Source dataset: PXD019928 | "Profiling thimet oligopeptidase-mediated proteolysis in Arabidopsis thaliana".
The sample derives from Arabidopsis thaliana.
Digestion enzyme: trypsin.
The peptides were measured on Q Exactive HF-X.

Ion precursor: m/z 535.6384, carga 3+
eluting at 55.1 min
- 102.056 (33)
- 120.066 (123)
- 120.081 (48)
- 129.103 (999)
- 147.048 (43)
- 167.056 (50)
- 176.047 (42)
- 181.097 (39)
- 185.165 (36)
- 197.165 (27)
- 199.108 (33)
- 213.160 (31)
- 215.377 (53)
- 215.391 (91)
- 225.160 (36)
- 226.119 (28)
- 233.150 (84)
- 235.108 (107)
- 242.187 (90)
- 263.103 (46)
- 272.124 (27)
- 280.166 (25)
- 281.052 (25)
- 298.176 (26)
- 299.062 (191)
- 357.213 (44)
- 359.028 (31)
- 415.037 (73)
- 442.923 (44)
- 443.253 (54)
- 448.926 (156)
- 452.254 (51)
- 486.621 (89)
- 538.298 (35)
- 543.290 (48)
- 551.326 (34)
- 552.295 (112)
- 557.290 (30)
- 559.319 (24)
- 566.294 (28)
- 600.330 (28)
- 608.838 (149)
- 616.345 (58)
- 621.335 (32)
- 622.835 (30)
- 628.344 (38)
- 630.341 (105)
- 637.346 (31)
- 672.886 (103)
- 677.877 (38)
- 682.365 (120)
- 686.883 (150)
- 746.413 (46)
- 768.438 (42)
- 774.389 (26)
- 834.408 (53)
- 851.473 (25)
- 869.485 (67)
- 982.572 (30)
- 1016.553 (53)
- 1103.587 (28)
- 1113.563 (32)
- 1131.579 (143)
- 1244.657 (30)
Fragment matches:
120.07  y1 +T
233.15  y2 +I
682.37  y12++
746.41  y13++ +K
242.19  b2 +LK
357.21  b3 +D
538.30  b9++
637.35  b11++ +PT
686.88  b12++ +V
102.06  y1-H2O
982.57  y9-H2O
225.16  b2-NH3
628.34  b11-H2O++
677.88  b12-H2O++
280.17  internal PTV-H2O
298.18  internal PTV
120.08  F immonium
Possible sequences:
1. LKDFTGREKPTVIT, probability 99%
Theoretical neutral mass: 1603.8934 Da
Intensity explained: 21%